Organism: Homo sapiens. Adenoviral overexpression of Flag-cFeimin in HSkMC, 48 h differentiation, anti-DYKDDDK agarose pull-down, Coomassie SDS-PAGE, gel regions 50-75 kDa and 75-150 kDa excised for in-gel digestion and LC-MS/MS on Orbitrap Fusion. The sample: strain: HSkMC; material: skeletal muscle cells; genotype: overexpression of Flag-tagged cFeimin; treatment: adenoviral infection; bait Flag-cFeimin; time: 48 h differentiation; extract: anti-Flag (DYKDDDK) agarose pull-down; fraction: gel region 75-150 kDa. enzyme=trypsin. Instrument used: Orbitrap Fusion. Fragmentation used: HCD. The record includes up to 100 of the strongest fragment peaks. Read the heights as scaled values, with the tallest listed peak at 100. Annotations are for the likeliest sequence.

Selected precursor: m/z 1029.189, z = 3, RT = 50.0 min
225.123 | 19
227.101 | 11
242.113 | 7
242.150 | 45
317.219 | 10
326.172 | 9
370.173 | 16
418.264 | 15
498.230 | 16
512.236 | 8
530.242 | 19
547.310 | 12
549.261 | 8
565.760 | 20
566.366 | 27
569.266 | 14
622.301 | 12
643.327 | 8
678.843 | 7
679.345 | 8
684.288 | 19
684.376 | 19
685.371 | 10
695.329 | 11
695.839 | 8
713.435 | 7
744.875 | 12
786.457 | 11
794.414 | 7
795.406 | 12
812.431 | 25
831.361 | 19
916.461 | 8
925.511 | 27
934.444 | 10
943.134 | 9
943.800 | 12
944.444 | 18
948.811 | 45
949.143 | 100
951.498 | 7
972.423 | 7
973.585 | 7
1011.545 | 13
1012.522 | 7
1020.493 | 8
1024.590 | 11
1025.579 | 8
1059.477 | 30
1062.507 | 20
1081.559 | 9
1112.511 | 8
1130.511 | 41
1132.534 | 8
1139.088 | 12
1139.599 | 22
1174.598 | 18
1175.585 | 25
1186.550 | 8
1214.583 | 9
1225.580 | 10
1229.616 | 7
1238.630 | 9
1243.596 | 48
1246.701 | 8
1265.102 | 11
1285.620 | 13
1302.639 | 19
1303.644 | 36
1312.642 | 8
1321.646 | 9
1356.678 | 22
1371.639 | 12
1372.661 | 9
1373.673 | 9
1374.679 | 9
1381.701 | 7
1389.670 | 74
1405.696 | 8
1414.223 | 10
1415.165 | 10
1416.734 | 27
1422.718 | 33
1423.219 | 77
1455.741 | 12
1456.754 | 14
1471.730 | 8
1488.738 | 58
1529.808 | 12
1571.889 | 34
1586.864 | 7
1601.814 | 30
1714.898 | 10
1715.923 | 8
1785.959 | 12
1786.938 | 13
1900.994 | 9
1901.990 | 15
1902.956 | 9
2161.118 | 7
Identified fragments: 317.22 (y(3)+ +IGK), 418.26 (y(4)+ +T), 547.31 (y(5)+ +E), 684.38 (y(6)+ +H), 812.43 (y(7)+ +Q), 925.51 (y(8)+ +I), 1024.59 (y(9)+ +V), 1139.60 (y(10)+ +D), 1302.64 (y(11)+ +M(diox)), 1389.67 (y(12)+ +S), 695.33 (y(12)++), 1488.74 (y(13)+ +V), 744.88 (y(13)++), 1601.81 (y(14)+ +I), 1714.90 (y(15)+ +L), 1785.96 (y(16)+ +A), 1900.99 (y(17)+ +D), 2161.12 (y(19)+ +FL), 916.46 (y(25)+++), 1422.72 (y(26)++ +P), 948.81 (y(26)+++), 242.15 (b(2)+ +IQ), 1371.64 (b(13)+), 794.41 (y(7)-H2O+), 795.41 (y(7)-NH3+), 1285.62 (y(11)-NH3+), 1372.66 (y(12)-NH3+), 1471.73 (y(13)-NH3+), 1229.62 (y(22)-NH3++), 1414.22 (y(26)-NH3++), 225.12 (b(2)-NH3+), 242.11 (internal PGS), 370.17 (internal QPGS), 498.23 (internal PGSQQ), 569.27 (internal PGSQQA), 949.14 (y(26)+++ isotope), 1373.67 (y(12)-NH3+ isotope), 1374.68 (y(12)-NH3+ 2nd isotope), 1423.22 (y(26)++ isotope), 1901.99 (y(17)+ isotope)
Best hit: IQPGSQQADFLDALIVSM(diox)DVIQHETIGK (90%)
Elemental formula: C134H217N35O46S | Calculated mass: 3084.5438 Da | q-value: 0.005 | Stretches of unproven order: I1-Q2, G4-D9, F10-L11, I26-K28